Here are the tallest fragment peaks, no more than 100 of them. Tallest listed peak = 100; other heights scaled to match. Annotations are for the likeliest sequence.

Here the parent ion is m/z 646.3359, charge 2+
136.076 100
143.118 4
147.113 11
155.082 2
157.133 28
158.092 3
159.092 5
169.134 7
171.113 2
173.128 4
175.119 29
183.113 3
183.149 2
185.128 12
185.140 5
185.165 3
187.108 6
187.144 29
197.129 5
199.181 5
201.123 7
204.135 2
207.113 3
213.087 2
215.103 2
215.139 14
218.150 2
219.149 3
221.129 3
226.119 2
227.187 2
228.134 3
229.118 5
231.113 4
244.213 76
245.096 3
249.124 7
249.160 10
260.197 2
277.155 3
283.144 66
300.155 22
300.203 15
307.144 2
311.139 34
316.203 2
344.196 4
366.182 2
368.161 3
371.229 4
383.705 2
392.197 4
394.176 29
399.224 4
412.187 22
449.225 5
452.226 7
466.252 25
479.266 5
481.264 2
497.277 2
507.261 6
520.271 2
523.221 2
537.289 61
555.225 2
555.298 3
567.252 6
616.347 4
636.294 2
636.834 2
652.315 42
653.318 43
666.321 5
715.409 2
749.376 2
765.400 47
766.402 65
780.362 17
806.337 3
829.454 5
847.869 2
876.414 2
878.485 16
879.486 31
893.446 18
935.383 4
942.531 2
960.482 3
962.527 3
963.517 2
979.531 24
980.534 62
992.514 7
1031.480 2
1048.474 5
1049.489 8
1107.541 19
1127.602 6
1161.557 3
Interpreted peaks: 136.076 Imm-Y | 157.133 a2 | 158.092 y1-NH3 | 175.119 y1 | 185.128 b2 | 300.155 b3 | 371.229 a4 | 399.224 b4 | 452.226 y3 | 567.252 y4 | 666.321 y5 | 780.362 y6 | 876.414 y7-NH3 | 893.446 y7 | 992.514 y8 | 1107.541 y9
Ranked matches:
1. AIDVLNVDNYR [99%]
Formula: C56H90N16O19 | Cleavages seen: 8 of 10 | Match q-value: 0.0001 | Organism: Entamoeba histolytica | Neutral mass: 1290.657 Da

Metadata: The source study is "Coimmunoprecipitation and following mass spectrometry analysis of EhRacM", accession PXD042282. Sampled organism(s): Entamoeba histolytica HM-1:IMSS. Experimental condition: strain: HM-1:IMSS; material: trophozoites; genotype: empty vector (pEhEx-HA mock); treatment: DSP crosslinking; medium: BIS medium; extract: anti-HA co-immunoprecipitation eluate. Protease: trypsin. Instrument | Orbitrap Fusion Lumos.